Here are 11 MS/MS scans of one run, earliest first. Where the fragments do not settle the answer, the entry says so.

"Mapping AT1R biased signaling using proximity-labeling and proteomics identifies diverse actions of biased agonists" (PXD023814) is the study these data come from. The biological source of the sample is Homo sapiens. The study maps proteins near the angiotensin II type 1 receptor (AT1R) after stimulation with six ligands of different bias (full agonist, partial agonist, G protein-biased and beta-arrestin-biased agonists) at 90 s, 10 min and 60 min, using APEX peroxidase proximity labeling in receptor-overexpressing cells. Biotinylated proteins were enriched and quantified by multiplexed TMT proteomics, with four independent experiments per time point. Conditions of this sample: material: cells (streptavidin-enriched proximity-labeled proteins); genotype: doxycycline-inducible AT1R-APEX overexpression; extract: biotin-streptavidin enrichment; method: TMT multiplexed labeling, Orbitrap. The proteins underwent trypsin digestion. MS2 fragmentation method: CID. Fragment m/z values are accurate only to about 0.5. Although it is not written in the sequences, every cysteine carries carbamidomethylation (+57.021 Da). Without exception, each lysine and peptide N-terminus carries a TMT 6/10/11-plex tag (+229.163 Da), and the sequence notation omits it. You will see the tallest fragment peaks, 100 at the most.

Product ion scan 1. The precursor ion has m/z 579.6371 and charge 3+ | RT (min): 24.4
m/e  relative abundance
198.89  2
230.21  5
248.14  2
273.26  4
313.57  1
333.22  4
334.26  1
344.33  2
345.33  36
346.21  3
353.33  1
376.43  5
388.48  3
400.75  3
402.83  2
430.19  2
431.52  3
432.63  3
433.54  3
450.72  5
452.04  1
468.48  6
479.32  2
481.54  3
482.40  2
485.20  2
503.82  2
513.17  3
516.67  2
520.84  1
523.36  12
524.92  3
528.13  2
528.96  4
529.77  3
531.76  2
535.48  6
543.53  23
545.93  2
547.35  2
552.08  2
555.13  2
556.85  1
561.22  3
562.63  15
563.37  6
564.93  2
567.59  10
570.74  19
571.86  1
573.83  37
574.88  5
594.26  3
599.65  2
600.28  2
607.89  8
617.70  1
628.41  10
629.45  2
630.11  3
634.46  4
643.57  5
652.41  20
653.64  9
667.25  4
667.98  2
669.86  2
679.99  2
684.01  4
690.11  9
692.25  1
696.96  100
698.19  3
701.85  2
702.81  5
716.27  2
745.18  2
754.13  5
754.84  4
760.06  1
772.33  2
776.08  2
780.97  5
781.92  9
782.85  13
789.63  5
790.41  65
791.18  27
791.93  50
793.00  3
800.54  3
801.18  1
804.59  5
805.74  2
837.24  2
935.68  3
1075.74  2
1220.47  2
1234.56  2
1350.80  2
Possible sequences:
1. DHGGALGPEEFK with a sodium ion in place of a proton (+21.982 Da) (unlocalised) [fairly high, 90%]
Peak assignments: 376.43 -> y1, 523.36 -> y2, 652.41 -> y3, 628.41 -> y10++, 696.96 -> y11++, 345.33 -> b1, 667.25 -> b5, 543.53 -> b9++, 607.89 -> b10++, 634.46 -> y3-H2O, 562.63 -> y8-H2O++ or y8-NH3++, 573.83 -> parent-H2O+++

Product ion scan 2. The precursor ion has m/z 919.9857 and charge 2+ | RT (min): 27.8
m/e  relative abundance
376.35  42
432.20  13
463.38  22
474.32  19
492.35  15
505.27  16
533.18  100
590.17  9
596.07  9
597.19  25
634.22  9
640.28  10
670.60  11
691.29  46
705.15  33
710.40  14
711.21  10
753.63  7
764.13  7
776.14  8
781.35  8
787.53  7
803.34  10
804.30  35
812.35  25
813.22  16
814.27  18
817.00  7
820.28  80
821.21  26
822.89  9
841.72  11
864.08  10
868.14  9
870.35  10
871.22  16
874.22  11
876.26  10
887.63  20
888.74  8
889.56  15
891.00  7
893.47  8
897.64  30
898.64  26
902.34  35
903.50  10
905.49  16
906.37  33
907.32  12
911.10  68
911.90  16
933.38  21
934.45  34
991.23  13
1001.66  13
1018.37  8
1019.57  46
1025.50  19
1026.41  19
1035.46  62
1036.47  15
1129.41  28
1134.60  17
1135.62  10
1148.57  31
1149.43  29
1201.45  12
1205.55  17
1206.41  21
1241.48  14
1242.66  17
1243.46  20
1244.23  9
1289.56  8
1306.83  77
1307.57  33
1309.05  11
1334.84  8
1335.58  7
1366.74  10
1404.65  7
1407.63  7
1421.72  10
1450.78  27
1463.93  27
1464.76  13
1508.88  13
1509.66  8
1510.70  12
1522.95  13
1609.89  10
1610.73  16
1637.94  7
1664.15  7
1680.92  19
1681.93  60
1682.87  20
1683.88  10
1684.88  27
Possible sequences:
1. STDTAVTNEWEK [high, 99%]
Peak assignments: 376.35 -> y1, 691.29 -> y3, 820.28 -> y4, 934.45 -> y5, 1035.46 -> y6, 1134.60 -> y7, 1205.55 -> y8, 1306.83 -> y9, 1421.72 -> y10, 533.18 -> b3, 634.22 -> b4, 705.15 -> b5, 804.30 -> b6, 905.49 -> b7, 1019.57 -> b8, 1148.57 -> b9, 1334.84 -> b10, 803.34 -> y4-NH3, 1018.37 -> y6-NH3, 1404.65 -> y10-NH3, 505.27 -> y2 or a3, 911.10 -> parent-H2O++, 821.21 -> y4 isotope, 1036.47 -> y6 isotope, 1135.62 -> y7 isotope

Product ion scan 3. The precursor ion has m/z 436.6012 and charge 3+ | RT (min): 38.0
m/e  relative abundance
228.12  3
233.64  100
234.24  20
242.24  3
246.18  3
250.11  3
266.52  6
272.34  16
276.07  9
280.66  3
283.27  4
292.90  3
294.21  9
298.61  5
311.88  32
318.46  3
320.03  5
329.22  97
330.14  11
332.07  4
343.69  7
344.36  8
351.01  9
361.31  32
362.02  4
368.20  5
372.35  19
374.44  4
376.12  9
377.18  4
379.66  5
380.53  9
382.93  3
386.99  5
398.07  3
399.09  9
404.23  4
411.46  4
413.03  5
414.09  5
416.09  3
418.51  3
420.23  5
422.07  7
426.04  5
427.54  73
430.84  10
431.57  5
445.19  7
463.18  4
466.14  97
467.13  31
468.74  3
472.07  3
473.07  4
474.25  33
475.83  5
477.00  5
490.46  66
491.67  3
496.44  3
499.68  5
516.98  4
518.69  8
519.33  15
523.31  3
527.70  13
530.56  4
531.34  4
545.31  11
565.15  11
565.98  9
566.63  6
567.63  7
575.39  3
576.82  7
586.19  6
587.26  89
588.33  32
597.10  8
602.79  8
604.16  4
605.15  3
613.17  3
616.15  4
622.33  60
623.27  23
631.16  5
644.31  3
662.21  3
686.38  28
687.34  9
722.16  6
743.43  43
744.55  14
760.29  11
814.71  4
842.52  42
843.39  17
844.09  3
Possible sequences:
1. MLLVGVHGPR [high, 99%]
Peak assignments: 272.34 -> y2, 329.22 -> y3, 466.14 -> y4, 233.64 -> y4++, 565.15 -> y5, 622.33 -> y6, 311.88 -> y6++, 587.26 -> b3, 686.38 -> b4, 743.43 -> b5, 372.35 -> b5++, 842.52 -> b6, 490.46 -> b7++, 518.69 -> b8++, 361.31 -> y7++ or b1, 474.25 -> b2 or y9++, 430.84 -> parent-H2O+++, 467.13 -> y4 isotope, 588.33 -> b3 isotope, 623.27 -> y6 isotope, 687.34 -> b4 isotope, 744.55 -> b5 isotope, 843.39 -> b6 isotope

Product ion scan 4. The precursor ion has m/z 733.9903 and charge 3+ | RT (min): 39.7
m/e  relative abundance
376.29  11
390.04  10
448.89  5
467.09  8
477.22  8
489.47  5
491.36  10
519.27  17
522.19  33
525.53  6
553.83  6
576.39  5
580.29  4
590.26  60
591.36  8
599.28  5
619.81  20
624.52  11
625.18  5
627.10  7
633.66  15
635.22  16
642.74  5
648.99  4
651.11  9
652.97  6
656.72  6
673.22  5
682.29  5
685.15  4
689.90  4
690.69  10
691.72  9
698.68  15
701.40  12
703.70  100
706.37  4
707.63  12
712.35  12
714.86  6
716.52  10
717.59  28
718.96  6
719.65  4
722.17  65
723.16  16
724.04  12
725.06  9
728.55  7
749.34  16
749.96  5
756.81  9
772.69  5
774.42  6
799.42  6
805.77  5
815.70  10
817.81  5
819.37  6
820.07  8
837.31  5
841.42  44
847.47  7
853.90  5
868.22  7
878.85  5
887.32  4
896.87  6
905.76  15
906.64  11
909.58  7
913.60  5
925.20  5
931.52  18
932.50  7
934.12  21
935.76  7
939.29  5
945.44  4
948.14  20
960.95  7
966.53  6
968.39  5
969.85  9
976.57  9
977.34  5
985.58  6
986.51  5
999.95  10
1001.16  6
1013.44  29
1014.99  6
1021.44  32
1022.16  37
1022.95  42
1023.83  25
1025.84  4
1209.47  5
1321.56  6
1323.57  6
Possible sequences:
1. CEALPMPESPDAANCMR and a sodium ion in place of a proton (+21.982 Da), position not fixed by the fragments [fairly high, 90%]
Peak assignments: 580.29 -> y4, 722.17 -> y6, 837.31 -> y7, 1021.44 -> y9, 635.22 -> y11++, 749.34 -> y13++, 841.42 -> y15++, 905.76 -> y16++, 519.27 -> b2, 931.52 -> b6, 633.66 -> b9++, 682.29 -> b10++, 948.14 -> b15++, 1013.44 -> b16++, 819.37 -> y7-H2O, 491.36 -> a2, 590.26 -> b3 or b8++, 723.16 -> y6 isotope, 932.50 -> b6 isotope

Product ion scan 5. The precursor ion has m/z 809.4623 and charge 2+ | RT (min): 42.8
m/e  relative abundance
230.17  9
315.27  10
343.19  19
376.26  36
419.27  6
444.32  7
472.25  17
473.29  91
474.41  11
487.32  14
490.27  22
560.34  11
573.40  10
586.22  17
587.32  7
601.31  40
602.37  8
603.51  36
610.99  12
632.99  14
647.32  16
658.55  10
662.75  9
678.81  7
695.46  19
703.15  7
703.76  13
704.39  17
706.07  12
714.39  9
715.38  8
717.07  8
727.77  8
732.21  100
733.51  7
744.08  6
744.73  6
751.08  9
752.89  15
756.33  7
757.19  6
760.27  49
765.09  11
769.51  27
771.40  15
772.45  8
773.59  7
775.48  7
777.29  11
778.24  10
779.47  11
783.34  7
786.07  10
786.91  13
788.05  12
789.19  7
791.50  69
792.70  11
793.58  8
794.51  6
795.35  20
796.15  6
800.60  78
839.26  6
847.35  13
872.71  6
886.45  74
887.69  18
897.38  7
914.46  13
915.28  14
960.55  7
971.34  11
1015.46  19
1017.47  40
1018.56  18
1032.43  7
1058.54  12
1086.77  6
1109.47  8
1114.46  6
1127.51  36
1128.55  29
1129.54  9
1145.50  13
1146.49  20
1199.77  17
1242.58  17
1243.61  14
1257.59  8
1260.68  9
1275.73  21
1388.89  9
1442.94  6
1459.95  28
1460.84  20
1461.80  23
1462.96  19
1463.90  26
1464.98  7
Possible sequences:
1. IEEGLDQ(+0.98)INK [high, 98%]
Peak assignments: 376.26 -> y1, 490.27 -> y2, 603.51 -> y3, 732.21 -> y4, 847.35 -> y5, 960.55 -> y6, 1017.47 -> y7, 1146.49 -> y8, 1275.73 -> y9, 343.19 -> b1, 472.25 -> b2, 601.31 -> b3, 771.40 -> b5, 886.45 -> b6, 1015.46 -> b7, 1242.58 -> b9, 473.29 -> y2-NH3, 714.39 -> y4-H2O, 1257.59 -> y9-H2O, 315.27 -> a1, 444.32 -> a2, 573.40 -> a3, 800.60 -> parent-H2O++, 474.41 -> y2-NH3 isotope, 602.37 -> b3 isotope, 772.45 -> b5 isotope, 1018.56 -> y7 isotope, 1243.61 -> b9 isotope

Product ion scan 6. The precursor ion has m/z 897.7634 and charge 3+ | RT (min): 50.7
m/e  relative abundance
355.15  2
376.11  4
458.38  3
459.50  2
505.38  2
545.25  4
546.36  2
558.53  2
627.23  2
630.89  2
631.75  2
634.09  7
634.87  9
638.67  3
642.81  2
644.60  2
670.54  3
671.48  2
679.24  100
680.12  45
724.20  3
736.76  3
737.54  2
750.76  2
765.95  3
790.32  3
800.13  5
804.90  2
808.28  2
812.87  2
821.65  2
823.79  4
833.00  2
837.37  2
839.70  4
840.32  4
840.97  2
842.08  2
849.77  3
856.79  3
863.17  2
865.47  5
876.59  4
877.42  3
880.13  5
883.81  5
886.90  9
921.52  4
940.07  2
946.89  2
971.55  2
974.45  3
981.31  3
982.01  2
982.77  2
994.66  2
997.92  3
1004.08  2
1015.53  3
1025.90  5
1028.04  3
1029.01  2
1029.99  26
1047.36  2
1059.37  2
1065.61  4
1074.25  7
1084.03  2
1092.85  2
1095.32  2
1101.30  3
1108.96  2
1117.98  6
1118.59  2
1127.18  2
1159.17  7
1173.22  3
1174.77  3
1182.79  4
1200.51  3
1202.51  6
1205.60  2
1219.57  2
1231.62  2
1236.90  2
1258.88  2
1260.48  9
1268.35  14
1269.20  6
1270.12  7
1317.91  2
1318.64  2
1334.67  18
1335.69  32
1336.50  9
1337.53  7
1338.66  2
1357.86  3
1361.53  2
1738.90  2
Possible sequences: no reliable match

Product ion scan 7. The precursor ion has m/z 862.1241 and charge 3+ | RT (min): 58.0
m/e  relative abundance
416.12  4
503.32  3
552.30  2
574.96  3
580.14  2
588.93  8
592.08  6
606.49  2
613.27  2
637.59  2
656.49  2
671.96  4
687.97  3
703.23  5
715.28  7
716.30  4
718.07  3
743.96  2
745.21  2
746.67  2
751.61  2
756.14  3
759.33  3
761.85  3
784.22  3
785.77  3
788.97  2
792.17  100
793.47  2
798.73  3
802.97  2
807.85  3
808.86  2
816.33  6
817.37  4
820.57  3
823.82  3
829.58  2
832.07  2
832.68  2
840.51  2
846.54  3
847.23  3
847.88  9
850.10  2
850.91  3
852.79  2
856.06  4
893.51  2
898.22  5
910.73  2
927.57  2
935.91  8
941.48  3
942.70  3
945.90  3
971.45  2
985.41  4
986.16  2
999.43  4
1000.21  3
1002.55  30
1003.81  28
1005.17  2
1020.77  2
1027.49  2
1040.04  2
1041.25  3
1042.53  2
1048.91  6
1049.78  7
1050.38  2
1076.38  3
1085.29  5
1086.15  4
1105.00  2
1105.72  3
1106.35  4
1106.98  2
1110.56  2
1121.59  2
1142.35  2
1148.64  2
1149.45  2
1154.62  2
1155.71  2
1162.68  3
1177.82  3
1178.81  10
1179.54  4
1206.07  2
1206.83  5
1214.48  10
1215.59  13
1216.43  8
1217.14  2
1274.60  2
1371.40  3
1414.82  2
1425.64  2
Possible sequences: no reliable match

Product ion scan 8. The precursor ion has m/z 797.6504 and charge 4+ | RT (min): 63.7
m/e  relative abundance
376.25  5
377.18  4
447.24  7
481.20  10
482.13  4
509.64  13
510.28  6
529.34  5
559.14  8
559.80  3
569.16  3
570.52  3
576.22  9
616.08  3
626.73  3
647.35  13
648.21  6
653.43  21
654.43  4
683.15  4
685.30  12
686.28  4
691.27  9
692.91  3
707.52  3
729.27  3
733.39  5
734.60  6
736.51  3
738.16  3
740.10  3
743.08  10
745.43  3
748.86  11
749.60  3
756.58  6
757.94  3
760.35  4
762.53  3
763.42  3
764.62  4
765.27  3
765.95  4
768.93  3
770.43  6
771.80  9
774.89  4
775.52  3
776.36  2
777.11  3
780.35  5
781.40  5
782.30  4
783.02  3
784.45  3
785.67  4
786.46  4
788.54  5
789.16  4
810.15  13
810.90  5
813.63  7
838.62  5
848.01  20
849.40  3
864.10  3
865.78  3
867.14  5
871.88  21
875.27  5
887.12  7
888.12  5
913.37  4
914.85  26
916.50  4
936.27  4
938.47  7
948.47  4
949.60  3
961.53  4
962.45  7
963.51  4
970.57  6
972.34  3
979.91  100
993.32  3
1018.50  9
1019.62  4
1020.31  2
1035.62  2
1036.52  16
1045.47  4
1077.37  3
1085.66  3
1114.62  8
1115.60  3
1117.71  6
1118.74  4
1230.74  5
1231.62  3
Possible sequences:
1. SPDVGLYGVIPECGETYHSDLAEAK with a sodium ion in place of a proton (+21.982 Da); the site is not settled [fairly high, 90%]
Peak assignments: 376.25 -> y1, 447.24 -> y2, 576.22 -> y3, 647.35 -> y4, 760.35 -> y5, 962.45 -> y7, 979.91 -> y15++, 653.43 -> y15+++, 691.27 -> y16+++, 743.08 -> y18+++, 685.30 -> b5, 961.53 -> b7, 481.20 -> b7++, 1018.50 -> b8, 509.64 -> b8++, 780.35 -> b6-H2O, 648.21 -> y4 isotope, 686.28 -> b5 isotope, 1019.62 -> b8 isotope

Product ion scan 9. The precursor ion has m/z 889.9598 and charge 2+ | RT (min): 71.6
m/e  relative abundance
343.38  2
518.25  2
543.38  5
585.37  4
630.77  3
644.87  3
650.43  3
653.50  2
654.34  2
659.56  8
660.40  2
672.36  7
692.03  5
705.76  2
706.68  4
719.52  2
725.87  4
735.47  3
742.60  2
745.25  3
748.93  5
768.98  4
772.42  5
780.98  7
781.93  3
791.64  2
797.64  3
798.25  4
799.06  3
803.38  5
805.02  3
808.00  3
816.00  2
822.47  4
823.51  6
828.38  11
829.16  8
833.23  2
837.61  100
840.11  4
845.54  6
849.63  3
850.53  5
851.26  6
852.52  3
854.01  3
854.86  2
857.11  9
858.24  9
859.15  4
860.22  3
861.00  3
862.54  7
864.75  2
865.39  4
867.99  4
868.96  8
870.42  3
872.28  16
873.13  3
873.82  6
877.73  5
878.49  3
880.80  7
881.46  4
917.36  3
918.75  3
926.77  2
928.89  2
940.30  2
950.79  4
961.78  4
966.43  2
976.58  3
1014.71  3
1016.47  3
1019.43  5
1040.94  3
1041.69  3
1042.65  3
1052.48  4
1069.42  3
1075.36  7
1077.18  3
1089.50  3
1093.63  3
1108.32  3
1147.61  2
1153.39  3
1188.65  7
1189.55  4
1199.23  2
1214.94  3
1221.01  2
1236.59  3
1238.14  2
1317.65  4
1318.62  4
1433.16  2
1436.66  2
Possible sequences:
1. ISIEMNGTLEDQLS [fairly high, 90%]
Peak assignments: 1236.59 -> y11, 1436.66 -> y13, 543.38 -> b3, 672.36 -> b4, 803.38 -> b5, 1188.65 -> b9, 1317.65 -> b10, 1089.50 -> y10-H2O, 654.34 -> b4-H2O, 1189.55 -> b9 isotope, 1318.62 -> b10 isotope

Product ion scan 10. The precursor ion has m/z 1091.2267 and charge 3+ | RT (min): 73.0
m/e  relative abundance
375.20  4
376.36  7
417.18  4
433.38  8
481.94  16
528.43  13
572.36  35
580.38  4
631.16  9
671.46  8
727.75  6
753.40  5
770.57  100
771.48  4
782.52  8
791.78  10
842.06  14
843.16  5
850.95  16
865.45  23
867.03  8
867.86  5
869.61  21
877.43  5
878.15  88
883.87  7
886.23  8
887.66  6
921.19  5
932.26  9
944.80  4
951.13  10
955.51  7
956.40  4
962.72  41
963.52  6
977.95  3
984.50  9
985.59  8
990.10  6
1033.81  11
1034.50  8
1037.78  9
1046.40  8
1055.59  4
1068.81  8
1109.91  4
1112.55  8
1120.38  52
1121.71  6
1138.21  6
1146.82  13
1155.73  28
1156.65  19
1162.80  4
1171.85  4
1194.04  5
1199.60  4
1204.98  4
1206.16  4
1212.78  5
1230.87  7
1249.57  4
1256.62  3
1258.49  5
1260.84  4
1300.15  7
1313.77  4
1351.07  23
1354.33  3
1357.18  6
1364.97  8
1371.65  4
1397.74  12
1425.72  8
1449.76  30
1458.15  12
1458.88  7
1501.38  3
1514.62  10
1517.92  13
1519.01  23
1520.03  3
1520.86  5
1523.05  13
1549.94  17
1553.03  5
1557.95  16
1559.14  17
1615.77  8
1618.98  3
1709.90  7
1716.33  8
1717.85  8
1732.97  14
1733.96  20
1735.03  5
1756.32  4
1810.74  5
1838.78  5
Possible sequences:
1. QSVNVESILGNSCDPEEEAPPPVPVK with a sodium ion in place of a proton (+21.982 Da) (unlocalised) [fairly high, 90%]
Peak assignments: 376.36 -> y1, 572.36 -> y3, 671.46 -> y4, 865.45 -> y6, 433.38 -> y6++, 962.72 -> y7, 481.94 -> y7++, 1033.81 -> y8, 1162.80 -> y9, 1313.77 -> y10, 770.57 -> y12++, 1364.97 -> y23++, 1458.15 -> y25++, 1199.60 -> b9, 1256.62 -> b10, 1732.97 -> b14, 867.03 -> b14++, 1055.59 -> b17++, 1120.38 -> b18++, 1155.73 -> b19++, 1351.07 -> b23++, 869.61 -> b6-NH3, 955.51 -> b7-H2O, 1146.82 -> b19-H2O++, 956.40 -> b7-H2O isotope

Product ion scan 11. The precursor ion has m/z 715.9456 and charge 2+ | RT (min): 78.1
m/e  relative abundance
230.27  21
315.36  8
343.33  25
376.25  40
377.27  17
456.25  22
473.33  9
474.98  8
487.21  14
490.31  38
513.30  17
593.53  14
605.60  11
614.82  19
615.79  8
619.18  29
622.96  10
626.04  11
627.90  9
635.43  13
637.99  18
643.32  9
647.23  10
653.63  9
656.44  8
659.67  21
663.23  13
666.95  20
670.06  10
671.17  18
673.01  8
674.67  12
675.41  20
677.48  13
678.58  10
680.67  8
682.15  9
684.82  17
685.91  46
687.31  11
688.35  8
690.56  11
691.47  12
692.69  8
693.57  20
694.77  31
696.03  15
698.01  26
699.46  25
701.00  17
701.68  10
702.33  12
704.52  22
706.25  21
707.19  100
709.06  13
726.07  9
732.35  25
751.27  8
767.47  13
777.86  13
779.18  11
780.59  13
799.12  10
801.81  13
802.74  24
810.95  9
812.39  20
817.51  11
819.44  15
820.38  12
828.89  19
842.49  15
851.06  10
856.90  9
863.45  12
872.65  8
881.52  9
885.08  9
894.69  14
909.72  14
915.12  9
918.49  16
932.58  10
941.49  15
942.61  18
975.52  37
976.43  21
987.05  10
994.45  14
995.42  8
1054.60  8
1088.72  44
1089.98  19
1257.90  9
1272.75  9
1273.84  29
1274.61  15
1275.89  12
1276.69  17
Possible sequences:
1. LLGWIQ(+0.98)NK [high, 99%]
Peak assignments: 376.25 -> y1, 490.31 -> y2, 619.18 -> y3, 732.35 -> y4, 918.49 -> y5, 975.52 -> y6, 1088.72 -> y7, 343.33 -> b1, 456.25 -> b2, 513.30 -> b3, 699.46 -> b4, 812.39 -> b5, 941.49 -> b6, 315.36 -> a1, 707.19 -> parent-H2O++, 976.43 -> y6 isotope